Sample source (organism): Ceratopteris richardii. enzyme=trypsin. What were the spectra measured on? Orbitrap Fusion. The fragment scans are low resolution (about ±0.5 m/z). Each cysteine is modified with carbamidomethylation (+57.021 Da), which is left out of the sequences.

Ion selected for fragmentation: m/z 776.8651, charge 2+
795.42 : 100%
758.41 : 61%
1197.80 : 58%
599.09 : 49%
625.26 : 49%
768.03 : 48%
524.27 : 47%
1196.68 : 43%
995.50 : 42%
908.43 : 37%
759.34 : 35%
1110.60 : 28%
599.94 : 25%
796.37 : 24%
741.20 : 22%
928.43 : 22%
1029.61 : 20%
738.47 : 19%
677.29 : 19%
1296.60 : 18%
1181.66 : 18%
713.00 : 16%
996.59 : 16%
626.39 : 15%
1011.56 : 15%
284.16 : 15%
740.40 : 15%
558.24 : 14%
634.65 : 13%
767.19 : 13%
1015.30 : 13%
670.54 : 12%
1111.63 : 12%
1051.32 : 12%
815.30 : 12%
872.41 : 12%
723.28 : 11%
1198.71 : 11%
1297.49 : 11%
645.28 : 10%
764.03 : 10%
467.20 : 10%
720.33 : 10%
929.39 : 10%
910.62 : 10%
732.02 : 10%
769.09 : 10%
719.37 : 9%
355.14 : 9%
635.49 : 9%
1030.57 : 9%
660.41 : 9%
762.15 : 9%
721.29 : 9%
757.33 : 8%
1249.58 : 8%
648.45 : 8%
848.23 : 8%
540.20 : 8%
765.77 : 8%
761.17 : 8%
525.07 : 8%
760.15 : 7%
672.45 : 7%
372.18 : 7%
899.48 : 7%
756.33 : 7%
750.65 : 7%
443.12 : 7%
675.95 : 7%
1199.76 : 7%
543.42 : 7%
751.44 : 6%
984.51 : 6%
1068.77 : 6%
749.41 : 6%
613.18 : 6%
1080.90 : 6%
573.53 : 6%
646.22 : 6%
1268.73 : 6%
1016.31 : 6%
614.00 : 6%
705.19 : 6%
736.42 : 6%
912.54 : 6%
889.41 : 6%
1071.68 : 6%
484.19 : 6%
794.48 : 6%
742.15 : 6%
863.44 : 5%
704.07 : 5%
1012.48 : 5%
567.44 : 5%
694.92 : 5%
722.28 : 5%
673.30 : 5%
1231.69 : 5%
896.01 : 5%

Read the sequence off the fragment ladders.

A precursor at m/z 776.8651 with charge 2+ means a neutral mass of 1551.716 Da.

The y ladder begins at 19.018 (water plus a proton) and is read from the C-terminus:
y 467.20: +448.18 = a stretch that the mass alone does not identify
y 524.27: +57.07 = G
y 625.26: +100.99 = T
y 738.47: +113.21 = L/I
y 795.42: +56.95 = G
y 908.43: +113.01 = L/I
y 995.50: +87.07 = S
y 1110.60: +115.10 = D
y 1181.66: +71.06 = A
y 1296.60: +114.94 = D
Final y -> MH+: 256.12 = perhaps K/Q + K/Q

Reading the b ions from the N-terminus, with a proton (1.007) as the start:
b 372.18: +371.17 = a stretch that the mass alone does not identify
b 443.12: +70.94 = A
b 558.24: +115.12 = D
b 645.28: +87.04 = S
b 758.41: +113.13 = L/I
b 815.30: +56.89 = G
b 928.43: +113.13 = L/I
b 1029.61: +101.18 = T
b 1249.58: +219.97 = perhaps G + Y (order unknown)
The whole peptide (MH+ - H2O) lies 285.13 above the last b ion, matching perhaps E + R, or V + W (order unknown)

b 1249.58 plus y 467.20 differs from the neutral mass plus two protons by 163.05 = Y

The steps fix [256.12 Da]DADSLGLTGY[285.13 Da], where a mass stands for residues that they leave open. L = Leu or Ile.

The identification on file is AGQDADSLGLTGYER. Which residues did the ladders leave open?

256.12 = AGQ (calculated 256.117)
285.13 = ER (calculated 285.144)
Calculated mass 1551.717 Da; observed 1551.716 Da.

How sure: firm
Matched peaks: 355.14 b4-NH3; 372.18 b4; 443.12 b5; 467.20 y3; 524.27 y4; 525.07 y4 13C; 540.20 b6-H2O; 558.24 b6; 625.26 y5; 626.39 y5 13C; 645.28 b7; 713.00 y13²⁺; 738.47 y6; 740.40 b8-H2O; 758.41 b8; 759.34 b8 13C; 768.03 parent-H2O²⁺; 795.42 y7; 796.37 y7 13C; 815.30 b9; 908.43 y8; 928.43 b10; 929.39 b10 13C; 995.50 y9; 996.59 y9 13C; 1011.56 b11-H2O; 1029.61 b11; 1030.57 b11 13C; 1110.60 y10; 1111.63 y10 13C; 1181.66 y11; 1231.69 b13-H2O; 1249.58 b13; 1296.60 y12; 1297.49 y12 13C